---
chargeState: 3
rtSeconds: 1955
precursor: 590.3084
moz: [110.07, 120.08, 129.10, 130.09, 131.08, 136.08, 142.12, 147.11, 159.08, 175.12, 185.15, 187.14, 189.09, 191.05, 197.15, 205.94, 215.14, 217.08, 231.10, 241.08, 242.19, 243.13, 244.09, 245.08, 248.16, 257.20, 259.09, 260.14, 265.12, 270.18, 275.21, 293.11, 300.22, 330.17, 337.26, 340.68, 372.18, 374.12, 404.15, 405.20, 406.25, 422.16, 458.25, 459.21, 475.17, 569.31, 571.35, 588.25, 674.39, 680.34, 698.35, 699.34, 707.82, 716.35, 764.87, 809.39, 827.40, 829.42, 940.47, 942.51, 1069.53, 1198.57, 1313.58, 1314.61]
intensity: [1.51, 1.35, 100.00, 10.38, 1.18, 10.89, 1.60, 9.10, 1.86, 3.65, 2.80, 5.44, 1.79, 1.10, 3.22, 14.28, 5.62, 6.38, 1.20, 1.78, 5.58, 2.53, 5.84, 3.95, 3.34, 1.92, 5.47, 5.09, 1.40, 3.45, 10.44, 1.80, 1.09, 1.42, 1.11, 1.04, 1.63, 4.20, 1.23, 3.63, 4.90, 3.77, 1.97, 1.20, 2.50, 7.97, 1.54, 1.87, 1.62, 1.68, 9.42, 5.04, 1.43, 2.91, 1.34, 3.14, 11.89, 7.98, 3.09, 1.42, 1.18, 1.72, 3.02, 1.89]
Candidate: IKLTDEEIEEYMKK, 0.99
Modifications: none
Calculated mass: 1767.8965 Da
Share of listed intensity explained: 66%
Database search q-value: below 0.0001
Measured neutral mass: 1767.903 Da
Marked peaks: 129.10: y1-H2O, 136.08: Imm-Y, 147.11: y1, 242.19: b2, 257.20: y2-H2O, 275.21: y2, 330.17: int. LTD, 337.26: b3-H2O, 340.68: y5-H2O^2, 372.18: int. EEI, 374.12: int. DEE, 404.15: int. EEY-H2O, 405.20: y6-H2O^2, 406.25: y3, 422.16: int. EEY, 459.21: int. LTDE, 475.17: int. TDEE, 569.31: y4, 571.35: b5, 680.34: y5-H2O, 698.35: y5, 707.82: y11^2, 809.39: y6-H2O, 827.40: y6, 829.42: b7, 940.47: y7, 942.51: b8, 1069.53: y8, 1198.57: y9, 1313.58: y10

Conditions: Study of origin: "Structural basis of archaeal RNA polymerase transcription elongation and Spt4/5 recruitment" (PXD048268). The specimen is from Pyrococcus furiosus. The sample: material: His-tag affinity eluate from cell lysate; genotype: His-tagged rpoD (RNA polymerase subunit D); treatment: pulldown bait: His-tagged RNA polymerase; time: 12 hours growth; medium: half-strength SME with yeast extract, peptone, pyruvate; setting: 95 °C, anaerobic. The digesting enzyme was trypsin. The instrument in this experiment was Q Exactive HF.